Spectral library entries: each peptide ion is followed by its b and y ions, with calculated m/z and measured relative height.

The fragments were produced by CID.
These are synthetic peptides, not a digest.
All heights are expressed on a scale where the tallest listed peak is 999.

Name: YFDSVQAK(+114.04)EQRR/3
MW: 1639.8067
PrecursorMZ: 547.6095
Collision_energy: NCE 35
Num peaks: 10
311.139 50 b2
426.166 20 b3
451.252 10 y6++
515.281 30 y7++
527.254 10 b8++
564.815 40 y8++
608.331 130 y9++
665.845 999 y10++
739.379 120 y11++
740.325 90 b6

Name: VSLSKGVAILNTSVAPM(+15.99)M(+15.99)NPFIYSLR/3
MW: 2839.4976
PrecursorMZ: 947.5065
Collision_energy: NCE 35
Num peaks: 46
375.235 60 y3
515.319 10 b5
538.298 160 y4
572.340 20 b6
578.795 20 y9++
592.356 30 b12++
635.872 20 b13++
651.382 40 y5
652.312 30 y10++
671.409 50 b7
685.406 20 b14++
700.839 999 y11++
720.925 80 b15++
736.357 549 y12++
742.446 60 b8
769.451 10 b16++
785.891 30 y13++
798.451 20 y6
829.407 40 y14++
855.530 120 b9
879.931 20 y15++
895.504 120 y7
916.486 30 b18++
936.953 40 y16++
968.614 60 b10
993.495 70 y17++
1009.547 50 y8
1050.037 20 y18++
1082.657 30 b11
1085.555 30 y19++
1095.568 30 b21++
1135.090 10 y20++
1152.110 70 b22++
1156.582 40 y9
1163.600 10 y21++
1183.704 30 b12
1233.642 50 b23++
1270.737 30 b13
1271.164 30 y23++
1303.617 20 y10
1327.706 20 y24++
1369.805 160 b14
1371.222 120 y25++
1400.670 400 y11
1440.842 280 b15
1471.707 170 y12

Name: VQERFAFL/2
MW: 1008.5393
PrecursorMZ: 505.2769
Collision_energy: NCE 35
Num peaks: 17
228.134 240 b2
279.170 589 y2
330.677 10 b5++
350.207 30 y3
357.177 60 b3
366.195 80 b6++
391.713 30 y6++
439.730 999 b7++
455.743 170 y7++
497.276 509 y4
513.278 70 b4
653.377 90 y5
660.346 110 b5
731.383 769 b6
782.420 639 y6
878.452 480 b7
910.478 20 y7

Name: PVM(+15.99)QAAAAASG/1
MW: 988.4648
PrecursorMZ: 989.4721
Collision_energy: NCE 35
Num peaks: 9
344.164 50 b3
472.222 80 b4
543.260 100 b5
614.297 160 b6
685.334 290 b7
756.371 659 b8
793.351 20 y9
827.408 999 b9
914.440 649 b10

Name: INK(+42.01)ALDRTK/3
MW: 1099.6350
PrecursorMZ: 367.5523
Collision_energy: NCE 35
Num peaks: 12
202.634 30 y3++
228.134 40 b2
316.690 20 y5++
352.208 110 y6++
398.240 20 b3
404.262 20 y3
437.261 430 y7++
469.277 30 b4
477.772 10 b8++
494.283 999 y8++
519.289 20 y4
703.410 10 y6

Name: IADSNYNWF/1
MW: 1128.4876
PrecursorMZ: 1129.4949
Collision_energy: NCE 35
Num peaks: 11
352.166 10 y2
466.208 30 y3
501.230 10 b5
629.272 100 y4
664.294 160 b6
743.315 160 y5
778.337 260 b7
830.347 60 y6
945.374 30 y7
964.416 999 b8
1016.411 10 y8

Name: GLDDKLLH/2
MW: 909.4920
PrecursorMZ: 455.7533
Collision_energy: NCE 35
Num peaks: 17
156.077 639 y1
171.113 220 b2
255.674 50 y4++
265.134 20 b5++
269.161 150 y2
286.140 150 b3
313.187 200 y5++
370.701 849 y6++
382.245 160 y3
401.167 140 b4
427.243 490 y7++
510.340 280 y4
529.262 80 b5
625.367 400 y5
642.346 170 b6
740.394 999 y6
755.430 929 b7

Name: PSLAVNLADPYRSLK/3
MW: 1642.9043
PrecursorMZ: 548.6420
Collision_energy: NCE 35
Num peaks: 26
185.092 60 b2
260.197 10 y2
298.176 40 b3
369.213 60 b4
382.227 599 y6++
439.740 60 y7++
468.282 70 b5
475.259 60 y8++
503.330 30 y4
531.801 100 y9++
582.325 90 b6
588.822 130 y10++
638.356 260 y11++
649.349 20 b12++
666.393 20 y5
673.875 579 y12++
692.865 40 b13++
695.409 60 b7
730.417 999 y13++
749.407 40 b14++
763.446 280 y6
766.446 20 b8
773.933 919 y14++
878.473 120 y7
881.473 160 b9
949.510 60 y8

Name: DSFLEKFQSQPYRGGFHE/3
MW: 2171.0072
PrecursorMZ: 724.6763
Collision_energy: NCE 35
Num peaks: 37
285.119 135 y2
350.135 175 b3
351.670 40 y6++
432.188 27 y3
433.201 27 y7++
434.216 27 b7++
463.219 121 b4
481.728 270 y8++
489.209 13 y4
498.245 27 b8++
541.761 40 b9++
546.231 108 y5
589.273 175 y10++
592.261 148 b5
605.791 27 b10++
653.302 256 y11++
654.317 94 b11++
702.332 67 y6
726.836 54 y12++
790.884 985 y13++
813.899 40 b13++
842.410 13 b14++
855.405 985 y14++
865.395 67 y7
867.425 135 b7
870.921 54 b15++
911.947 810 y15++
944.455 999 b16++
962.448 783 y8
985.481 243 y16++
995.483 108 b8
1012.984 337 b17++
1082.515 40 b9
1090.506 40 y9
1177.538 94 y10
1210.574 54 b10
1305.597 27 y11

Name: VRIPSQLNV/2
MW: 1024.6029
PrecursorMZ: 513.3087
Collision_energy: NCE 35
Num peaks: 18
232.129 200 y2
233.660 20 b4++
256.177 140 b2
341.206 40 b6++
345.213 100 y3
369.261 300 b3
397.748 200 b7++
454.769 999 b8++
463.775 10 y8++
466.314 20 b4
473.272 30 y4
553.346 40 b5
560.304 20 y5
657.357 270 y6
681.404 260 b6
770.441 180 y7
794.488 509 b7
908.531 80 b8

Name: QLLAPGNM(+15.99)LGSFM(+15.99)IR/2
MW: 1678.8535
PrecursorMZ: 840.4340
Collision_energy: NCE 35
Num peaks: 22
242.150 10 b2
355.234 110 b3
426.271 130 b4
435.238 30 y3
582.307 30 y4
627.802 989 y11++
663.321 280 y12++
669.339 30 y5
719.863 100 y13++
726.360 120 y6
776.405 30 y14++
954.508 30 b9
986.480 30 y8
1011.529 10 b10
1098.561 10 b11
1100.523 20 y9
1157.544 30 y10
1245.630 10 b12
1254.597 999 y11
1325.634 170 y12
1438.718 40 y13
1505.749 20 b14

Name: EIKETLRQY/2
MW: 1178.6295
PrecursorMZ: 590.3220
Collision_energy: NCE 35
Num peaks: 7
466.241 333 y3
469.259 999 y7++
500.271 444 b4
525.801 999 y8++
680.373 666 y5
809.415 777 y6
937.510 111 y7